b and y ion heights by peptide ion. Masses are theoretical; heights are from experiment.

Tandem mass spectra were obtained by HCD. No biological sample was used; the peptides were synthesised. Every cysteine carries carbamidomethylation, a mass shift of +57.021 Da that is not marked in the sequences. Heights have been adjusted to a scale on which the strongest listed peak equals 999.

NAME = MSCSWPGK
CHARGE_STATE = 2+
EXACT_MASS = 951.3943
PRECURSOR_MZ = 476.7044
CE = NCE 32
    821.361/280 (y7)
    734.329/140 (y6)
    574.298/110 (y5)
    487.266/110 (y4)
    411.184/10 (y7++)
    367.668/40 (y6++)
    301.187/999 (y3)
    219.080/80 (b2)
    204.134/130 (y2)
    147.113/110 (y1)

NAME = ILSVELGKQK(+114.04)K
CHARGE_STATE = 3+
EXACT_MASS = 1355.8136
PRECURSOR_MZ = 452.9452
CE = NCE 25
    944.552/30 (y7)
    815.510/30 (y6)
    702.426/50 (y5)
    622.372/410 (y10++)
    565.830/999 (y9++)
    522.314/40 (y8++)
    517.309/10 (y3)
    472.780/50 (y7++)
    408.259/20 (y6++)
    227.175/100 (b2)
    147.113/10 (y1)

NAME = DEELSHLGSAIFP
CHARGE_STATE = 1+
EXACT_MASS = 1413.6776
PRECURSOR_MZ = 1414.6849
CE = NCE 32
    1299.622/390 (b12)
    1152.553/779 (b11)
    1039.469/589 (b10)
    968.432/460 (b9)
    928.489/50 (y9)
    881.400/450 (b8)
    841.457/100 (y8)
    824.378/999 (b7)
    711.294/909 (b6)
    574.235/180 (b5)
    487.203/80 (b4)
    374.119/200 (b3)
    245.077/60 (b2)
    116.071/20 (y1)

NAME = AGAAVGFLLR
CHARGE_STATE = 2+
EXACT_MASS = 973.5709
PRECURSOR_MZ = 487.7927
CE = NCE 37
    903.541/60 (y9)
    846.520/50 (y8)
    775.482/270 (y7)
    704.445/480 (y6)
    605.377/999 (y5)
    548.355/110 (y4)
    401.287/60 (y3)
    288.203/50 (y2)
    271.140/230 (b4)
    200.103/579 (b3)
    175.119/200 (y1)
    129.066/220 (b2)

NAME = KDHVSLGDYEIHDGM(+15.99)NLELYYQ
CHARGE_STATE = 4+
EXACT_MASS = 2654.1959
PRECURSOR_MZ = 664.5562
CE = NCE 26
    1173.539/260 (b20++)
    1092.007/739 (b19++)
    1035.465/959 (b18++)
    970.944/230 (b17++)
    914.402/539 (b16++)
    857.380/100 (b15++)
    852.421/30 (b8)
    728.341/40 (b19+++)
    690.646/190 (b18+++)
    680.373/20 (b6)
    647.632/120 (b17+++)
    609.937/230 (b16+++)
    586.287/20 (y4)
    572.767/30 (b10++)
    571.923/30 (b15+++)
    567.289/10 (b5)
    480.257/40 (b4)
    473.203/70 (y3)
    426.714/10 (b8++)
    381.188/20 (b3)
    340.690/20 (b6++)
    310.140/819 (y2)
    147.076/999 (y1)

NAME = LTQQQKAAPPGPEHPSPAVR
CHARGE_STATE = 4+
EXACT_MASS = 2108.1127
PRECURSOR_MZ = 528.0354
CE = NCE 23
    869.484/150 (b8)
    798.447/14 (b7)
    742.386/27 (b14++)
    691.862/27 (y14++)
    666.017/164 (y19+++)
    656.344/41 (y13++)
    632.334/192 (y18+++)
    626.362/55 (y6)
    620.825/534 (y12++)
    599.315/27 (b5)
    589.648/27 (y17+++)
    572.299/315 (y11++)
    527.611/999 (b15+++)
    523.773/164 (y10++)
    495.262/27 (y9++)
    483.772/55 (b9++)
    442.277/14 (y4)
    435.246/96 (b8++)
    414.219/410 (y12+++)
    399.727/68 (b7++)
    313.685/27 (y6++)
    215.139/41 (b2)

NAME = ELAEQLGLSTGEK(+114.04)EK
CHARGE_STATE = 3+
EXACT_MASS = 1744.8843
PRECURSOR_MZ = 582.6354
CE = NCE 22
    1175.627/30 (y10)
    1062.543/160 (y9)
    1005.521/40 (y8)
    941.494/20 (b9)
    892.437/370 (y7)
    854.462/50 (b8)
    805.405/210 (y6)
    752.386/999 (y13++)
    741.378/170 (b7)
    716.868/629 (y12++)
    704.357/380 (y5)
    684.356/40 (b6)
    652.346/699 (y11++)
    647.336/80 (y4)
    588.317/549 (y10++)
    571.272/50 (b5)
    531.775/579 (y9++)
    518.293/80 (y3)
    503.264/100 (y8++)
    446.722/300 (y7++)
    403.206/140 (y6++)
    352.682/30 (y5++)
    314.171/30 (b3)
    276.155/40 (y2)
    243.134/160 (b2)
    147.113/40 (y1)

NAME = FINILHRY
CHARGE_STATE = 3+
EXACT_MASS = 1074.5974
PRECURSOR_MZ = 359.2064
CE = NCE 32
    815.452/350 (y6)
    701.409/290 (y5)
    588.325/999 (y4)
    475.241/719 (y3)
    408.230/100 (y6++)
    375.203/110 (b3)
    351.208/70 (y5++)
    338.182/220 (y2)
    294.666/70 (y4++)
    261.160/60 (b2)
    238.124/80 (y3++)
    182.081/330 (y1)

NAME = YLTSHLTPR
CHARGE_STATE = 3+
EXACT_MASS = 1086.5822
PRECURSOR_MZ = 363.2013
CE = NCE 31
    811.442/60 (y7)
    710.394/200 (y6)
    623.362/190 (y5)
    486.303/789 (y4)
    462.767/60 (y8++)
    406.225/220 (y7++)
    373.219/490 (y3)
    355.701/340 (y6++)
    312.185/999 (y5++)
    277.155/30 (b2)
    272.172/240 (y2)
    175.119/160 (y1)

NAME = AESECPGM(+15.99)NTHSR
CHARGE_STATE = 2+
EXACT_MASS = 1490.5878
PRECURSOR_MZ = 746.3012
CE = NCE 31
    1291.515/110 (y11)
    1230.451/40 (b11)
    1075.441/160 (y9)
    915.410/999 (y8)
    818.357/80 (y7)
    710.783/50 (y12++)
    646.261/220 (y11++)
    614.300/140 (y5)
    602.745/70 (y10++)
    577.192/60 (b5)
    538.224/270 (y9++)
    458.209/190 (y8++)
    417.162/160 (b4)
    399.210/110 (y3)
    288.119/150 (b3)
    262.151/160 (y2)
    201.087/190 (b2)
    175.119/80 (y1)

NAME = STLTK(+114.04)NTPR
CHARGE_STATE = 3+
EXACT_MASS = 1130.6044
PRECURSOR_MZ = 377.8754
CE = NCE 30
    830.448/240 (y6)
    729.400/350 (y5)
    487.262/999 (y4)
    472.270/70 (y7++)
    415.728/300 (y6++)
    373.219/360 (y3)
    365.204/180 (y5++)
    272.172/879 (y2)
    189.087/539 (b2)
    175.119/250 (y1)

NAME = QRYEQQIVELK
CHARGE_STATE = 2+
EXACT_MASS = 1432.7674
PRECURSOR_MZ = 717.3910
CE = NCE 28
    1305.716/50 (y10)
    1287.669/340 (b10)
    1174.585/999 (b9)
    1149.615/60 (y9)
    1045.542/490 (b8)
    946.474/480 (b7)
    857.509/80 (y7)
    833.390/390 (b6)
    729.451/40 (y6)
    705.331/100 (b5)
    653.362/40 (y10++)
    644.338/40 (b10++)
    601.392/60 (y5)
    587.796/360 (b9++)
    577.273/110 (b4)
    523.275/300 (b8++)
    488.308/260 (y4)
    473.741/400 (b7++)
    417.199/310 (b6++)
    389.239/340 (y3)
    353.169/20 (b5++)
    285.167/70 (b2)
    260.197/879 (y2)
    147.113/380 (y1)

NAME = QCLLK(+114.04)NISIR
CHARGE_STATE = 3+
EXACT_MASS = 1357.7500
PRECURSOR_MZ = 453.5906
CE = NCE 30
    844.500/40 (y6)
    757.403/30 (b5)
    602.362/470 (y5)
    515.265/80 (b4)
    488.319/350 (y4)
    479.296/30 (y7++)
    422.754/60 (y6++)
    402.181/100 (b3)
    375.235/999 (y3)
    289.096/90 (b2)
    288.203/100 (y2)
    175.119/180 (y1)

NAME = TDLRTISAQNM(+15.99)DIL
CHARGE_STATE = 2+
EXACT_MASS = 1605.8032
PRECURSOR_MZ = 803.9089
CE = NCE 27
    1475.716/30 (b13)
    1362.632/509 (b12)
    1277.652/20 (y11)
    1247.605/140 (b11)
    1100.569/300 (b10)
    986.527/859 (b9)
    907.419/60 (y8)
    858.468/639 (b8)
    820.387/40 (y7)
    787.431/529 (b7)
    749.350/70 (y6)
    738.362/180 (b13++)
    700.399/999 (b6)
    681.820/789 (b12++)
    624.306/350 (b11++)
    621.291/90 (y5)
    587.315/120 (b5)
    550.788/160 (b10++)
    507.248/50 (y4)
    493.767/60 (b9++)
    486.267/220 (b4)
    330.166/30 (b3)
    245.186/130 (y2)
    217.082/80 (b2)
    132.102/30 (y1)